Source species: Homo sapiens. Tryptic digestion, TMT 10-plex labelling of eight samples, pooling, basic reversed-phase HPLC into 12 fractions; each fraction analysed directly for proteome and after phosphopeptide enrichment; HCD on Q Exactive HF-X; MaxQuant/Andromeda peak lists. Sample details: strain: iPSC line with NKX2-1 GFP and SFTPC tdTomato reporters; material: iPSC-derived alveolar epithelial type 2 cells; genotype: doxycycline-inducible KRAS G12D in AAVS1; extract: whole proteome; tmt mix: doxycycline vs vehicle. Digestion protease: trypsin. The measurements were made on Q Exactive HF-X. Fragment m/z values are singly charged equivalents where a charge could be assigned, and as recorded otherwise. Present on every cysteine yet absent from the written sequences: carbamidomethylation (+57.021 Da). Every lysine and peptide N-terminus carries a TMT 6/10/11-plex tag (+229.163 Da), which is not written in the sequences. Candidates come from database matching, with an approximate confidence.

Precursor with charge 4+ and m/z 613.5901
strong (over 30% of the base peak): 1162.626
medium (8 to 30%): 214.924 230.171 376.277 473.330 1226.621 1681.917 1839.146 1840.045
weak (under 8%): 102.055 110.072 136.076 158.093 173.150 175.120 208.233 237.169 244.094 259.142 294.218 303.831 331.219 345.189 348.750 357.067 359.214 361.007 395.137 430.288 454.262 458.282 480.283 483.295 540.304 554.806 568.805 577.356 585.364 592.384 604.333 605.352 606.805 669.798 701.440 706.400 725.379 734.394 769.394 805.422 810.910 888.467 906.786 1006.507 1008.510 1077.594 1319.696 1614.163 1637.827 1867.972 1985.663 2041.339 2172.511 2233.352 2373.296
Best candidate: TTECKQNESTIVEPK
Probability: 0.90
Molecular formula: C96[13C]12H182N23[15N]3O35S
Share of listed intensity explained: 18%
Backbone bonds with an ion: 6 of 14
Protein's organism: Homo sapiens
Precursor neutral mass: 2450.331 Da
Order taken from the database: T2-E8, S9-T10, V12-E13
Matched peaks: 102.055 immonium E, 230.171 tag ion, 237.169 y2^2, 331.219 b1, 376.277 y1, 473.330 y2, 701.440 y4, 725.379 b8^2, 810.910 b10-NH3^2, 1637.827 b10